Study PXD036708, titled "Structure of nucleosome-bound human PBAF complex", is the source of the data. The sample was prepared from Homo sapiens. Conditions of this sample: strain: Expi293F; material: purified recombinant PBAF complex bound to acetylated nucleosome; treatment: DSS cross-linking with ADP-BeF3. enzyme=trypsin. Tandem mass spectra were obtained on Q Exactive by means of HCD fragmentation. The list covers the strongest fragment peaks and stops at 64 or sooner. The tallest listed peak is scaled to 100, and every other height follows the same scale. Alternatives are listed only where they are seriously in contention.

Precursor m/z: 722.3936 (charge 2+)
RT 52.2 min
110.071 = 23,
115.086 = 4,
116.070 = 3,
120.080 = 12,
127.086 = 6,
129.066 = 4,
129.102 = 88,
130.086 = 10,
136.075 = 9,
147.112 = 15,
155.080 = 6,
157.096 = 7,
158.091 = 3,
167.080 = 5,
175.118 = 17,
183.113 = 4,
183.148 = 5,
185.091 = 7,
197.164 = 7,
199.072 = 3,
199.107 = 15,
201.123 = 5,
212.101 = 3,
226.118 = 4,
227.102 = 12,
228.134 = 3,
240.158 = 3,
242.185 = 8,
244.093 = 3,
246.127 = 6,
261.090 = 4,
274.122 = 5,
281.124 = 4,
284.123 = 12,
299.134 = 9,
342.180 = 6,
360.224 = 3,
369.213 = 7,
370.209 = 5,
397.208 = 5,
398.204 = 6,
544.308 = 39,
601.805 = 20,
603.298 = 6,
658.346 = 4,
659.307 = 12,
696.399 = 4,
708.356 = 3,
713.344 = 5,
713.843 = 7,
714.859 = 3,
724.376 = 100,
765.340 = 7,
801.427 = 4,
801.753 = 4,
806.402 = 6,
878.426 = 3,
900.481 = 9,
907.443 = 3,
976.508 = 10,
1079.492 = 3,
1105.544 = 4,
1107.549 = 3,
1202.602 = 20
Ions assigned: 147.112 is y1 +K, 360.224 is y3 +NV, 544.308 is y5 +PS, 806.402 is y7 +FD, 976.508 is y9 +GL, 1105.544 is y10 +E, 1202.602 is y11 +P, 601.805 is y11++, 658.346 is y12++ +I, 242.185 is b2 +KI, 900.481 is b8, 129.102 is y1-H2O, 130.086 is y1-NH3, 281.124 is PSN-H2O internal, 284.123 is PEG internal, 299.134 is PSN internal, 397.208 is IPEG internal, 398.204 is PSNV internal, 120.080 is F immonium
Leading candidate: KIPEGLFDPSNVK (0.99)
Modified residues: none; Mass error: -3.0 ppm; Matched intensity: 44%; Backbone bonds with an ion: 8 of 12; Protein match: Actin-like protein 6A (ACTL6A, O96019); Residues: 303-315; Neutral mass: 1442.773 Da; Cleavage: one end was not made by the enzyme